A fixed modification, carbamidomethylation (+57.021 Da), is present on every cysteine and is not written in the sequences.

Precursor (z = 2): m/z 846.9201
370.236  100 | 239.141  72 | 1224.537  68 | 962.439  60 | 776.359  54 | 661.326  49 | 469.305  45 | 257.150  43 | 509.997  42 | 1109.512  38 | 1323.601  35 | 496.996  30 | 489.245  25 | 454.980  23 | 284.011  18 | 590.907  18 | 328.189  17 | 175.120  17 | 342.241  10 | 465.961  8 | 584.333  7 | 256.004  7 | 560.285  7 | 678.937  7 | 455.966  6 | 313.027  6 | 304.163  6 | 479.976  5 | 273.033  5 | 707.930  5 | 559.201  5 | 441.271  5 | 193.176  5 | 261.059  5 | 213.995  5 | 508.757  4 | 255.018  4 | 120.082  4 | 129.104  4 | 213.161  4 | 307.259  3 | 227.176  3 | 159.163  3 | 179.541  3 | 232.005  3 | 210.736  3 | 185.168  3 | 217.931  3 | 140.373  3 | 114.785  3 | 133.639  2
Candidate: [Acetyl]-TILVDFWDTAGQER
Conf.: 99%
Competing matches: nothing close
Modified residues: acetylation on the N-terminus
Molecular formula: C76H113N19O25
Share of listed intensity explained: 74%
Measured neutral mass: 1691.826 Da
Residues whose order the peaks leave open: T1-I2, G11-Q12
Assigned peaks:
370.236  100 b3 | 239.141  72 b2-18 | 1224.537  68 y10 | 962.439  60 y8 | 776.359  54 y7 | 661.326  49 y6 | 469.305  45 b4 | 257.150  43 b2 | 509.997  42 ? | 1109.512  38 y9 | 1323.601  35 y11 | 496.996  30 ? | 489.245  25 y4 | 454.980  23 ? | 284.011  18 ? | 590.907  18 ? | 328.189  17 int LVD | 175.120  17 y1 | 342.241  10 a3 | 465.961  8 ? | 584.333  7 b5 | 256.004  7 ? | 560.285  7 y5 | 678.937  7 ? | 455.966  6 ? | 313.027  6 ? | 304.163  6 y2 | 479.976  5 ? | 273.033  5 ? | 707.930  5 ? | 559.201  5 ? | 441.271  5 int ILVD | 193.176  5 ? | 261.059  5 ? | 213.995  5 ? | 508.757  4 ? | 255.018  4 ? | 120.082  4 imm F | 129.104  4 ? | 213.161  4 int LV | 307.259  3 ? | 227.176  3 int IL | 159.163  3 ? | 179.541  3 ? | 232.005  3 ? | 210.736  3 ? | 185.168  3 int LV-28 | 217.931  3 ? | 140.373  3 ? | 114.785  3 ? | 133.639  2 ?

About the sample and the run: Organism(s): Homo sapiens. Proteins were proteolysed with trypsin. Precursors were fragmented using HCD.